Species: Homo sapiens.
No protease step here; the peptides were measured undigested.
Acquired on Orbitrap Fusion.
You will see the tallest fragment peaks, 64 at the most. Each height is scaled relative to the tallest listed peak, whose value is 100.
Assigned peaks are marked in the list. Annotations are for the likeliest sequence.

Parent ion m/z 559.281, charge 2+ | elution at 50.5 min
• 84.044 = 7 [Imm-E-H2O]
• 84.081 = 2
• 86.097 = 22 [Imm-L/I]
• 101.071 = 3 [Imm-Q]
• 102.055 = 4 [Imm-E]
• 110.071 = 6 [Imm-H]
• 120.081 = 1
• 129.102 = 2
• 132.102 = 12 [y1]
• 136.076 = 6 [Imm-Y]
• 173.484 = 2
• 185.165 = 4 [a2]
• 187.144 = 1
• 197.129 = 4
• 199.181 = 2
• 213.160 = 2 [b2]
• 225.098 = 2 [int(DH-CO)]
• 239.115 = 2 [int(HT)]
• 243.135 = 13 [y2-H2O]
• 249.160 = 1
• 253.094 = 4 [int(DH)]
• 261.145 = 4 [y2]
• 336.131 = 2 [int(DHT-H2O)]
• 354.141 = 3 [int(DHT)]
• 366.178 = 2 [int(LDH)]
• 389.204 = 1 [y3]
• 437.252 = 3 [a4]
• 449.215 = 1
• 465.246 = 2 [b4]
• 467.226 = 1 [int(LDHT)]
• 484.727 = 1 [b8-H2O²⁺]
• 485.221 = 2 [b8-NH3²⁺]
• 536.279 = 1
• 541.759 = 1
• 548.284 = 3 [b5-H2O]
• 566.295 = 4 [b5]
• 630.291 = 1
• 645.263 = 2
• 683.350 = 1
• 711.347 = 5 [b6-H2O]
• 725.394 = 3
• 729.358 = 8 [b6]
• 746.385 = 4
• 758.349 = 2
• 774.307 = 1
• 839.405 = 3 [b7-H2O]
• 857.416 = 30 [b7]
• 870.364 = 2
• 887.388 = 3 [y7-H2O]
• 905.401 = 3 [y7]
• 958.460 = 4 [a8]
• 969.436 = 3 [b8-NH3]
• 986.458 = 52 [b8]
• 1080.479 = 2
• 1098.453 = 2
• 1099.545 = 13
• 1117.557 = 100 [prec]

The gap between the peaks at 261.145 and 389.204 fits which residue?
The separation is 128.059, consistent with glutamine (Q) at residue mass 128.059.

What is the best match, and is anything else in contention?
VLDHTYQEL
Chance of being right: 0.99

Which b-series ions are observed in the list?
b2, b4, b5, b6, b7 and b8.

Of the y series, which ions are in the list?
y1, y2, y3 and y7.

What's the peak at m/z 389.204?
What appears at m/z 389.204 is y3, namely the last 3 residues (QEL), charge 1+.